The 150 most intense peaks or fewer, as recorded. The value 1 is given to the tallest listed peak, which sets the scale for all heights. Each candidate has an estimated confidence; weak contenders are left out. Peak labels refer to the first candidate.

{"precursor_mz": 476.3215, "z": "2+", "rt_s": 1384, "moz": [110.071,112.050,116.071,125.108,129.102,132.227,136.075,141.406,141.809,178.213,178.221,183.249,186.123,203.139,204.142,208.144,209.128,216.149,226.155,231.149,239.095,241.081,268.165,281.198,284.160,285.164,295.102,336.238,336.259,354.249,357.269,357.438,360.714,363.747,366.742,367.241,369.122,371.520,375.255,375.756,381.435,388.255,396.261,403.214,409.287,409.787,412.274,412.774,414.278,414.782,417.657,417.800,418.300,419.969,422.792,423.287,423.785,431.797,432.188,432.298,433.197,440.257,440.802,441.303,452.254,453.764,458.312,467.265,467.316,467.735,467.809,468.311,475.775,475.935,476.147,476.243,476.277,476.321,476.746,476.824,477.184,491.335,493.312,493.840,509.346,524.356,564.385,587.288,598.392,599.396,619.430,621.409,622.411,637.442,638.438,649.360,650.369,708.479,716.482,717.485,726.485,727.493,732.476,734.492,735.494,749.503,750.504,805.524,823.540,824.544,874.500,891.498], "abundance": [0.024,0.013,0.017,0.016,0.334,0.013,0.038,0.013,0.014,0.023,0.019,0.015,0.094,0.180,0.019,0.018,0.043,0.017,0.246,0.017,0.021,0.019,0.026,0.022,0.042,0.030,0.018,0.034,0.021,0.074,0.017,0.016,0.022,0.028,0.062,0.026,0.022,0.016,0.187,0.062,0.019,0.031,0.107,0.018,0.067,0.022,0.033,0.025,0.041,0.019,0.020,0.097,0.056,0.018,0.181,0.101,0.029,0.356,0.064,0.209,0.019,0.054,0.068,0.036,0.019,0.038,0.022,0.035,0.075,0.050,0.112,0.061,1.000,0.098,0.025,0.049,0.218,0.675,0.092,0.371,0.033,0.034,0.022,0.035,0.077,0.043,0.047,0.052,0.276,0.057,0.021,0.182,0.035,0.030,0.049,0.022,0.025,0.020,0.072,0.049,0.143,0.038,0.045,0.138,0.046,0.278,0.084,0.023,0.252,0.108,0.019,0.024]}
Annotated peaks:
186.123 GK internal
203.139 y(2)
204.142 y(2) isotope
208.144 b(2)-H2O
209.128 b(2)-NH3
226.155 b(2)
268.165 PIG internal
336.238 b(3)-H2O
354.249 b(3)
363.747 y(7)++
366.742 b(7)-NH3++
367.241 b(7)-NH3++ isotope
375.255 b(7)++
375.756 b(7)++ isotope
388.255 y(4)
396.261 KPIG internal
412.274 y(8)++
412.774 y(8)++ isotope
422.792 b(8)-H2O++
423.287 b(8)-NH3++
423.785 b(8)-NH3++ isotope
431.797 b(8)++
432.298 b(8)++ isotope
467.316 precursor-H2O++
467.809 precursor-NH3++
468.311 precursor-NH3++ isotope
476.321 precursor++
476.824 precursor++ isotope
493.312 PKPIG internal
509.346 PIGKL internal
564.385 b(5)
598.392 y(6)
599.396 y(6) isotope
621.409 b(6)
622.411 b(6) isotope
726.485 y(7)
727.493 y(7) isotope
732.476 b(7)-NH3
749.503 b(7)
750.504 b(7) isotope
823.540 y(8)
824.544 y(8) isotope
Rank 1: KPKPIGKLA
Certainty: very high, 99%
Mods: none | Monoisotopic mass: 950.6277 Da | Error: +0.8 ppm | Matched intensity: 57% | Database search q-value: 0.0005 | Species: Homo sapiens | Neutral mass: 950.628 Da | Order not fixed by the main ion series: P4-I5

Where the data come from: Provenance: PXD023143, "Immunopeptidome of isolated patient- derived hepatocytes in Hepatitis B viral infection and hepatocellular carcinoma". Taxonomy: Homo sapiens. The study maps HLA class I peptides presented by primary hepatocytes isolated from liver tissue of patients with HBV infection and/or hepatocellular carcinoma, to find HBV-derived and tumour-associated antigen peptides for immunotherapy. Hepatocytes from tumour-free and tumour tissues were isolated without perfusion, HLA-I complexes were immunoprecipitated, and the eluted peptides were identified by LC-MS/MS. Recorded for this sample: extract: HLA-I bound peptides (immunoprecipitation). No protease digestion was performed before the peptides were measured. Instrument and fragmentation method: Orbitrap Fusion Lumos, HCD.